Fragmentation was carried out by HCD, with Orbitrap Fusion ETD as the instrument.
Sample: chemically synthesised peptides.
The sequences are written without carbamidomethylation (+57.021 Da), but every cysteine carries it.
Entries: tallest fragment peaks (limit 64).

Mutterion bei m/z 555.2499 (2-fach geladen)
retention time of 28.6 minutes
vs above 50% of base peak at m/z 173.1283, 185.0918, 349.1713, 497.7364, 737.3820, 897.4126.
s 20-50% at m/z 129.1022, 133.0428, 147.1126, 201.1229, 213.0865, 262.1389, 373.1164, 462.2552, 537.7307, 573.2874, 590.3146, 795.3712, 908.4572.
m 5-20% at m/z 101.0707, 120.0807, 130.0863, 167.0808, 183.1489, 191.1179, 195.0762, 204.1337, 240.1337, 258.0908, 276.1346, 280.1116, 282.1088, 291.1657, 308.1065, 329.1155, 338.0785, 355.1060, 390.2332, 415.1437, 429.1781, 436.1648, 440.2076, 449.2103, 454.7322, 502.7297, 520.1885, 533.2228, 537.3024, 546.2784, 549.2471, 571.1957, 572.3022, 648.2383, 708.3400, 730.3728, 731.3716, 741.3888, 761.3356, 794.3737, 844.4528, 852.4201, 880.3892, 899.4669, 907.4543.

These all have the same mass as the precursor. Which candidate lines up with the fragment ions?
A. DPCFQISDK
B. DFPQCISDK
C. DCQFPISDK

A, which is DPCFQISDK. Per candidate, the matched b and y ions number 13 for A, 7 for B and 7 for C.

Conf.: confident
Annotated peaks: {"immonium Q": 101.0707, "immonium F": 120.0807, "y1-H2O": 129.1022, "y1-NH3": 130.0863, "immonium C(cam)": 133.0428, "y1": 147.1126, "internal IS-CO": 173.1283, "a2": 185.0918, "b2-H2O": 195.0762, "internal IS": 201.1229, "b2": 213.0865, "internal PC": 258.0908, "y2": 262.1389, "internal FQ": 276.1346, "internal CF-CO": 280.1116, "internal CF": 308.1065, "y3": 349.1713, "b3-H2O": 355.1060, "b3": 373.1164, "internal CFQ": 436.1648, "y7-H2O++": 440.2076, "y7++": 449.2103, "y4": 462.2552, "y8++": 497.7364, "b4": 520.1885, "internal PCFQ": 533.2228, "internal CFQI": 549.2471, "y5-H2O": 572.3022, "y5-NH3": 573.2874, "y5": 590.3146, "b5": 648.2383, "y6": 737.3820, "y7-NH3": 880.3892, "y7": 897.4126}